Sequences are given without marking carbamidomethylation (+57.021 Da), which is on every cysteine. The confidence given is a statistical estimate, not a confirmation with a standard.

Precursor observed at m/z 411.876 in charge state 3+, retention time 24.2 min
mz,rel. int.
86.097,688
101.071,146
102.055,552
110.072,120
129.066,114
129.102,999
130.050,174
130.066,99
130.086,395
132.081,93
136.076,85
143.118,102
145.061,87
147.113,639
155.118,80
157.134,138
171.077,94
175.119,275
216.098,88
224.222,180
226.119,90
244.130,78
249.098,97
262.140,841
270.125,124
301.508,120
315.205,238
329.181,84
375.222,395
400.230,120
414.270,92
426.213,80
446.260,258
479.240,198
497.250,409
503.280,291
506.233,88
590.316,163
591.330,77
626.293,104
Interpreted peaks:
y1 +K: 147.113
y2 +D: 262.140
y3 +I: 375.222
y4 +A: 446.260
y5 +G: 503.280
y6 +S: 590.316
y1-H2O: 129.102
y1-NH3: 130.086
y2-H2O: 244.130
b3-H2O: 426.213
b4-H2O: 497.250
b5-H2O: 626.293
a1: 102.055
int. GA-CO: 101.071
int. GA: 129.066
int. SG: 145.061
int. SGA: 216.098
int. KAE: 329.181
immonium L/I: 86.097
Putative peptide: EWKAESGAIDK 99%
Modified residues: none
Monoisotopic mass: 1232.6037 Da
Share of listed intensity explained: 70%
Precursor neutral mass: 1232.606 Da
Residues whose order the peaks leave open: E1-E5

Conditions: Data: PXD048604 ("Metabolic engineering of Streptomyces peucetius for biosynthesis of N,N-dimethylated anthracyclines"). The sample material stems from Streptomyces peucetius subsp. caesius. Peptides were generated by digestion with trypsin. How were the spectra acquired? On Q Exactive HF, using HCD.